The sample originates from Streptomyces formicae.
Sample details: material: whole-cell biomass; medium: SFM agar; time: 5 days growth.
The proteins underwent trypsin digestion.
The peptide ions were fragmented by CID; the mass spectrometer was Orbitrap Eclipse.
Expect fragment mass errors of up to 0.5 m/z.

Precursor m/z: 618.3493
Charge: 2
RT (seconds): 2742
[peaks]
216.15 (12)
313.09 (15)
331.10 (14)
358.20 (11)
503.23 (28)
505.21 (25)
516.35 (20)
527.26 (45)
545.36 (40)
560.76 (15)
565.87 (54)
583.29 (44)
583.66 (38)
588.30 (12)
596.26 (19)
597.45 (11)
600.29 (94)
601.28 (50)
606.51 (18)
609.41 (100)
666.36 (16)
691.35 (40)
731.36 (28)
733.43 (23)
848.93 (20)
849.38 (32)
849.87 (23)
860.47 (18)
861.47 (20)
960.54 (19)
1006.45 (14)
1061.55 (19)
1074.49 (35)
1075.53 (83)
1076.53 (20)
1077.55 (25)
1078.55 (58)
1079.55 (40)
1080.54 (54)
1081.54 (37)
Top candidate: (tmtpro)-AEGEGLVTR
Confidence in the match: 0.99
Elemental formula: C46[13C]7H91N13[15N]2O18 | Calculated monoisotopic mass: 1234.6842 Da | Explained intensity: 25% | Backbone bonds with an ion: 6 of 8 | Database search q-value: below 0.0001 | Protein match: Transcriptional regulator, MarR family (KY5_0200c, A0A291Q145) | Taxon: Streptomyces formicae
Fragment ions:
y5: 545.36
y7: 731.36
y8: 860.47
b2: 505.21
b4: 691.35
b6: 861.47
b7: 960.54
b8: 1061.55
y3-NH3: 358.20
parent-H2O^2: 609.41